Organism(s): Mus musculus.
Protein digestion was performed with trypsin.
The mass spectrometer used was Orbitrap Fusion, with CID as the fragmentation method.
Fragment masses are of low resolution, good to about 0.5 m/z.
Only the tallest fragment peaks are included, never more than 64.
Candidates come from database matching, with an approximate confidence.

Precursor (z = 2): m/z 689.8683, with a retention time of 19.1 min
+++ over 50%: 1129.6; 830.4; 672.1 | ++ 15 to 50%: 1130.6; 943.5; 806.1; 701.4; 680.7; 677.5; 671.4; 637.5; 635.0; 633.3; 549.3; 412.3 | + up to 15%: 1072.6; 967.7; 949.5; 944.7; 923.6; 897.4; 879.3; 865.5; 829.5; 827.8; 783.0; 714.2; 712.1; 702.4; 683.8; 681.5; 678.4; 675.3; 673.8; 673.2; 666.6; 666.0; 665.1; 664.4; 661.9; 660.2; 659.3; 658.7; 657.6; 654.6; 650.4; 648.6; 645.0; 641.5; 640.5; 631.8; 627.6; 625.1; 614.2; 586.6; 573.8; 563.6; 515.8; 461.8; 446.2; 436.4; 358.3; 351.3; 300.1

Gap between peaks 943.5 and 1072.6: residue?
A residue mass of 129.0, that of glutamate (E), matches the observed gap of 129.1.

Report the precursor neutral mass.
Mass (neutral) 1377.722 Da, computed as (m/z − 1.00728) × 2.

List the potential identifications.
LK[Label:13C(6)15N(2)]GELESSDQVR[Label:13C(6)15N(4)] (0.99)

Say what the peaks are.
y6^2+ at 351.3 | y3 at 412.3 | b4 at 436.4 | b5 at 549.3 | y5 at 614.2 | y11^2+ at 633.3 | a6 at 650.4 | p-H2O^2+ at 680.7 | y6 at 701.4 | y6 13C at 702.4 | y7 at 830.4 | y8 at 943.5 | y8 13C at 944.7 | b9-H2O at 949.5 | y9 at 1072.6 | y10 at 1129.6 | y10 13C at 1130.6

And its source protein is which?
Ribosome-binding protein 1 (Rrbp1, Q99PL5), residues 1383 to 1394.

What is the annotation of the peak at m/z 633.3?
The ion y11^2+ accounts for m/z 633.3: the last 11 residues (KGELESSDQVR), charge 2+.

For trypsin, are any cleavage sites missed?
None.

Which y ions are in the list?
y3, y5, y6, y7, y8, y9, y10 and y11.